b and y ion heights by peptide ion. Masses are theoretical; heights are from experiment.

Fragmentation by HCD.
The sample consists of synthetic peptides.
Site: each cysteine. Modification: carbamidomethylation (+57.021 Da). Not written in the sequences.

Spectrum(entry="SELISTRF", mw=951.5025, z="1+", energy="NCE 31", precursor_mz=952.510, ms2=[(217.082,43,"b2"),(322.187,9,"y2"),(330.166,100,"b3"),(423.235,9,"y3"),(443.250,16,"b4"),(510.267,11,"y4"),(530.282,8,"b5"),(736.435,73,"y6"),(787.431,34,"b7")])

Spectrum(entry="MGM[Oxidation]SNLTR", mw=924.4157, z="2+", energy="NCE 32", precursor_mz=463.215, ms2=[(175.119,38,"y1"),(189.069,28,"b2"),(276.167,21,"y2"),(336.105,11,"b3"),(369.184,10,"y6^2"),(389.251,19,"y3"),(397.695,4,"y7^2"),(423.137,3,"b4"),(503.294,26,"y4"),(590.326,100,"y5"),(737.361,21,"y6"),(794.383,86,"y7")])

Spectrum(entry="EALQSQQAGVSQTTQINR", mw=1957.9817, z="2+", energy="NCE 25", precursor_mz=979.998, ms2=[(175.119,12,"y1"),(201.087,8,"b2"),(289.162,37,"y2"),(314.171,7,"b3"),(402.246,25,"y3"),(442.230,15,"b4"),(529.262,8,"b5"),(530.305,18,"y4"),(631.352,20,"y5"),(651.842,1,"y12^2"),(657.320,12,"b6"),(715.871,2,"y13^2"),(732.400,27,"y6"),(759.387,5,"y14^2"),(785.379,16,"b7"),(823.416,18,"y15^2"),(856.416,23,"b8"),(860.458,16,"y7"),(879.958,14,"y16^2"),(913.437,7,"b9"),(915.477,1,"y17^2"),(947.490,100,"y8"),(1012.506,25,"b10"),(1046.559,13,"y9"),(1099.538,4,"b11"),(1103.580,70,"y10"),(1174.617,50,"y11"),(1227.596,3,"b12"),(1302.676,32,"y12"),(1328.644,3,"b13"),(1429.692,2,"b14"),(1430.735,15,"y13"),(1517.767,28,"y14"),(1557.750,3,"b15"),(1645.825,3,"y15"),(1670.834,5,"b16"),(1784.877,1,"b17")])

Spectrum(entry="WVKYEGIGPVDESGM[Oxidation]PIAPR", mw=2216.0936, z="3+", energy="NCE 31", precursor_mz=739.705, ms2=[(175.119,6,"y1"),(272.172,31,"y2"),(277.176,18,"y5^2"),(286.155,10,"b2"),(343.209,29,"y3"),(350.694,2,"y6^2"),(414.250,1,"b3"),(456.293,6,"y4"),(515.771,4,"b9^2"),(553.346,100,"y5"),(577.313,5,"b4"),(642.816,7,"y12^2"),(671.327,7,"y13^2"),(700.381,11,"y6"),(706.356,5,"b5"),(757.403,28,"y7"),(763.377,10,"b6"),(844.435,40,"y8"),(876.461,20,"b7"),(933.483,27,"b8"),(966.480,5,"y18^2"),(973.472,16,"b18^2"),(973.477,16,"y9"),(1088.504,37,"y10"),(1129.604,3,"b10"),(1187.573,5,"y11"),(1244.631,1,"b11"),(1284.625,1,"y12")])

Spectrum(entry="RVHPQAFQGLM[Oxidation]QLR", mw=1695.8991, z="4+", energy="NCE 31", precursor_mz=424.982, ms2=[(175.119,28,"y1"),(245.648,1,"b4^2"),(256.177,5,"b2"),(282.152,6,"y4^2"),(288.203,17,"y2"),(309.677,52,"b5^2"),(322.175,3,"b8^3"),(338.694,4,"y5^2"),(341.182,2,"b9^3"),(345.196,100,"b6^2"),(393.236,89,"b3"),(416.262,57,"y3"),(418.730,44,"b7^2"),(482.759,36,"b8^2"),(490.288,4,"b4"),(511.270,90,"b9^2"),(563.297,82,"y4"),(567.812,5,"b10^2"),(618.347,13,"b5"),(641.330,1,"b11^2"),(676.381,3,"y5"),(689.384,20,"b6"),(733.403,6,"y6"),(836.453,15,"b7"),(1021.533,5,"b9")])

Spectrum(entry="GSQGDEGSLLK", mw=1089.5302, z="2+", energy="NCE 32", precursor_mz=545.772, ms2=[(145.061,13,"b2"),(147.113,22,"y1"),(260.197,18,"y2"),(273.119,2,"b3"),(330.141,3,"b4"),(373.281,7,"y3"),(460.313,5,"y4"),(473.746,5,"y9^2"),(517.262,1,"y10^2"),(517.334,28,"y5"),(646.377,26,"y6"),(761.404,17,"y7"),(818.425,100,"y8"),(946.484,8,"y9")])

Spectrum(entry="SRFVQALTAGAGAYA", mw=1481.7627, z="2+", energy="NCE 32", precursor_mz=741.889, ms2=[(253.118,100,"y2"),(452.256,12,"b8^2"),(487.775,5,"b9^2"),(490.277,13,"b4"),(516.285,42,"b10^2"),(551.804,12,"b11^2"),(580.315,22,"b12^2"),(618.336,16,"b5"),(689.373,30,"b6"),(802.457,44,"b7"),(903.505,24,"b8"),(974.542,24,"b9"),(1031.563,25,"b10"),(1102.600,26,"b11"),(1159.622,41,"b12"),(1230.659,97,"b13")])

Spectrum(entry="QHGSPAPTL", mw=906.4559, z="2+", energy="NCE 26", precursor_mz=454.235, ms2=[(132.102,16,"y1"),(233.150,11,"y2"),(254.119,1,"b5^2"),(266.125,7,"b2"),(289.638,3,"b6^2"),(323.146,3,"b3"),(330.202,69,"y3"),(338.164,16,"b7^2"),(388.688,7,"b8^2"),(410.178,7,"b4"),(498.292,1,"y5"),(507.231,2,"b5"),(578.268,100,"b6"),(675.321,2,"b7"),(776.369,13,"b8")])

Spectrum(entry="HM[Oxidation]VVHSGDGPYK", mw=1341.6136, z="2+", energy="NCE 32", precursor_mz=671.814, ms2=[(285.102,92,"b2"),(384.170,43,"b3"),(464.250,100,"y4"),(517.230,44,"b10^2"),(603.285,58,"y11^2"),(723.331,64,"y7"),(860.390,37,"y8"),(879.378,38,"b8"),(959.458,55,"y9"),(1058.526,84,"y10")])

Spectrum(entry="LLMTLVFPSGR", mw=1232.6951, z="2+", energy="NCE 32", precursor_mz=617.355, ms2=[(175.119,4,"y1"),(227.175,54,"b2"),(232.140,1,"y2"),(282.150,1,"y5^2"),(319.172,2,"y3"),(358.216,5,"b3"),(416.225,45,"y4"),(459.264,10,"b4"),(504.271,1,"y9^2"),(563.294,82,"y5"),(572.348,3,"b5"),(662.362,100,"y6"),(671.416,1,"b6"),(775.446,46,"y7"),(876.494,65,"y8"),(1007.534,64,"y9"),(1120.618,5,"y10")])

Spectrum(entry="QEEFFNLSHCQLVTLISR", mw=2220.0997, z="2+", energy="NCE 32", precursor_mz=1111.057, ms2=[(175.119,18,"y1"),(258.108,19,"b2"),(262.151,36,"y2"),(375.235,23,"y3"),(387.151,26,"b3"),(488.319,20,"y4"),(534.219,15,"b4"),(589.367,56,"y5"),(613.837,12,"y10^2"),(657.353,10,"y11^2"),(681.288,6,"b5"),(688.435,25,"y6"),(713.895,7,"y12^2"),(770.917,11,"y13^2"),(795.331,3,"b6"),(801.519,17,"y7"),(844.451,13,"y14^2"),(908.415,3,"b7"),(917.985,19,"y15^2"),(929.578,25,"y8"),(982.507,15,"y16^2"),(1047.028,3,"y17^2"),(1089.609,63,"y9"),(1132.506,5,"b9"),(1226.667,59,"y10"),(1292.536,4,"b10"),(1313.699,100,"y11"),(1420.595,2,"b11"),(1426.783,29,"y12"),(1533.679,2,"b12"),(1540.826,33,"y13"),(1687.895,15,"y14"),(1834.963,6,"y15"),(1964.006,3,"y16")])